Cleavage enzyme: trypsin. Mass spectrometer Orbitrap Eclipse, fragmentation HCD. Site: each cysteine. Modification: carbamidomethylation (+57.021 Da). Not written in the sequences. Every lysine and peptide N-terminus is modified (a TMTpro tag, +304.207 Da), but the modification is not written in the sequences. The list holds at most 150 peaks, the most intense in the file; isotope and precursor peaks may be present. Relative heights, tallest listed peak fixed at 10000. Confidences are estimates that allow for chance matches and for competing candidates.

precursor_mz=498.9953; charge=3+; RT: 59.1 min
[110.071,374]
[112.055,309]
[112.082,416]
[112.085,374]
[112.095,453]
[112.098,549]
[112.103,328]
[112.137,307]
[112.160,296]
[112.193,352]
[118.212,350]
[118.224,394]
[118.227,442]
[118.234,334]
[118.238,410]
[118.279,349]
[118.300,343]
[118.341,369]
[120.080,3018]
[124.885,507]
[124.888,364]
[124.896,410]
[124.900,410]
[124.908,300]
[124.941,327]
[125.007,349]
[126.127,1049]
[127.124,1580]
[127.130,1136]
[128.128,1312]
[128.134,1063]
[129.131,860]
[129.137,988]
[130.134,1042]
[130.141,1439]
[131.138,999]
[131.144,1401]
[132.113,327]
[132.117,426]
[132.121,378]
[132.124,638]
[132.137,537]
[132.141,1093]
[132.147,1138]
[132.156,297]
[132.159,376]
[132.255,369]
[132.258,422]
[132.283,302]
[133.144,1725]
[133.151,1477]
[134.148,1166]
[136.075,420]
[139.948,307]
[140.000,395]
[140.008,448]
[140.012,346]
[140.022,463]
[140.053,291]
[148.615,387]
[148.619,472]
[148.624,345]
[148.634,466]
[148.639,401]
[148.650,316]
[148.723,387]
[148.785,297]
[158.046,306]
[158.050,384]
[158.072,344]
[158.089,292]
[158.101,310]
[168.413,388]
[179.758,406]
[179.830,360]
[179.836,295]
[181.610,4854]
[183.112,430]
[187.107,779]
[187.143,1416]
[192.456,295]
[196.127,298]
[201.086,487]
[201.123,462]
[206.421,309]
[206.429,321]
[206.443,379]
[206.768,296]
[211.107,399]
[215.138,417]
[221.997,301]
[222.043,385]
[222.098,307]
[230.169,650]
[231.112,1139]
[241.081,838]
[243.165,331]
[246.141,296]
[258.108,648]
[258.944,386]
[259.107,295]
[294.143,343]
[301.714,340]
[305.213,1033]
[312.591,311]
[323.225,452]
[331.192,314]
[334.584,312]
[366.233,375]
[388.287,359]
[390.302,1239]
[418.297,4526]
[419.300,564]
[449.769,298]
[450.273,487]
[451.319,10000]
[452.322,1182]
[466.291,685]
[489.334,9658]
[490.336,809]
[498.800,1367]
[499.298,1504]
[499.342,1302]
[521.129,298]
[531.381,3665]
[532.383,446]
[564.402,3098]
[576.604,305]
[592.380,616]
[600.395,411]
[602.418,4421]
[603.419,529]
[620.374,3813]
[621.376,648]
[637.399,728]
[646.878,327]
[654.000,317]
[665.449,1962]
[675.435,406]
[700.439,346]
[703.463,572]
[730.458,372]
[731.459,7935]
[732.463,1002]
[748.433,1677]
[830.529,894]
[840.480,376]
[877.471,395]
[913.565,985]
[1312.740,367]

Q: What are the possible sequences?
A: LLAEVTLK
Assignment confidence: 99%

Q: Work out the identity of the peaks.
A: 126.127 (reporter); 127.124 (reporter); 127.130 (reporter); 128.128 (reporter); 128.134 (reporter); 129.131 (reporter); 129.137 (reporter); 130.134 (reporter); 130.141 (reporter); 131.138 (reporter); 131.144 (reporter); 132.137 (reporter); 132.141 (reporter); 132.147 (reporter); 133.144 (reporter); 133.151 (reporter); 134.148 (reporter); 305.213 (cleaved tag); 390.302 (a1); 418.297 (b1); 419.300 (b1 M+1); 451.319 (y1); 452.322 (y1 M+1); 531.381 (b2); 532.383 (b2 M+1); 564.402 (y2); 602.418 (b3); 603.419 (b3 M+1); 665.449 (y3); 703.463 (a4); 731.459 (b4); 732.463 (b4 M+1); 830.529 (b5); 913.565 (b6-H2O)

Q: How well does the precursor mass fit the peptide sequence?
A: Calculation gives m/z 498.9965, hence an error of -2.5 ppm.

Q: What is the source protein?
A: Phenylalanine--tRNA ligase alpha subunit (FARSA, Q9Y285), residues 164 to 171.

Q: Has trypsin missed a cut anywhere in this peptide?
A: None.